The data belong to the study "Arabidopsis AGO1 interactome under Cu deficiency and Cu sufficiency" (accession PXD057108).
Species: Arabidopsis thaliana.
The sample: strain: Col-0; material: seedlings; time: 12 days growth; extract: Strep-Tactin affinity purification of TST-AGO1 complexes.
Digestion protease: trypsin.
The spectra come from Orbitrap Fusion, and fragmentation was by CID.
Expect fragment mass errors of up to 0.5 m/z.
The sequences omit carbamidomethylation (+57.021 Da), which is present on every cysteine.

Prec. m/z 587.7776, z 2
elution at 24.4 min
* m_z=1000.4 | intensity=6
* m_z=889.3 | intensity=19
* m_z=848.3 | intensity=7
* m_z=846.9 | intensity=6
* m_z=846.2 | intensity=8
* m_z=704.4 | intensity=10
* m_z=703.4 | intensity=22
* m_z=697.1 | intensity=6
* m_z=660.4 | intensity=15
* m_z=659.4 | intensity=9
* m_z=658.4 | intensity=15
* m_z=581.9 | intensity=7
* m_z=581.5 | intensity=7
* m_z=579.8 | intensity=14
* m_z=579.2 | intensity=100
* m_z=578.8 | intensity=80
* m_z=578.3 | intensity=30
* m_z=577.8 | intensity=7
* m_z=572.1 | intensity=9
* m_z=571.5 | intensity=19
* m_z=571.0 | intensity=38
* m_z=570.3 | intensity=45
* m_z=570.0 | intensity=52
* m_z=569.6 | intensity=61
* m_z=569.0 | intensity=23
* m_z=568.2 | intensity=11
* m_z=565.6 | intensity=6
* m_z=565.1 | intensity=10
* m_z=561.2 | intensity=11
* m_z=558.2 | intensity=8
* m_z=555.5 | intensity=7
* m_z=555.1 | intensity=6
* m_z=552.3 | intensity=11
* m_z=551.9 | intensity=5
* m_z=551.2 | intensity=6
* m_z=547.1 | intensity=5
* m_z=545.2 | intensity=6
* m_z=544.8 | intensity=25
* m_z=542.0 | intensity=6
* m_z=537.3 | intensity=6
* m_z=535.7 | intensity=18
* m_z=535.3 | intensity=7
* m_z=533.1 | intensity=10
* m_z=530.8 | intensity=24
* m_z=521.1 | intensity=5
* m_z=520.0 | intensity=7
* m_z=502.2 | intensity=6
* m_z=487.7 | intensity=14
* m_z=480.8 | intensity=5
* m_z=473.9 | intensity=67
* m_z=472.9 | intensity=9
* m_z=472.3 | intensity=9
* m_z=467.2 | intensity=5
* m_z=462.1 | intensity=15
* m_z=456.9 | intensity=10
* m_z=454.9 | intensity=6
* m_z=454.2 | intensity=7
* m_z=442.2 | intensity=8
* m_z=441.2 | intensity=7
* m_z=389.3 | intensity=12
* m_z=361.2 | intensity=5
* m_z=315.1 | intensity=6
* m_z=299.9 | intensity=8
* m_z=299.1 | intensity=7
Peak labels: 361.2 is y3 +GER, 462.1 is y4 +T, 533.1 is y5 +A, 703.4 is y7 +LG, 889.3 is y9 +GE, 502.2 is y10++ +N, 530.8 is y11++ +G, 472.3 is b5, 1000.4 is b11, 454.2 is b5-H2O, 568.2 is b6-NH3, 315.1 is a4, 578.8 is p-H2O++, 704.4 is y7 isotope
Likeliest peptide: NGNGELGATGER 99%
Modifications: none | Share of listed intensity explained: 22% | Order taken from the database: G4-E5, L6-G7, G10-E11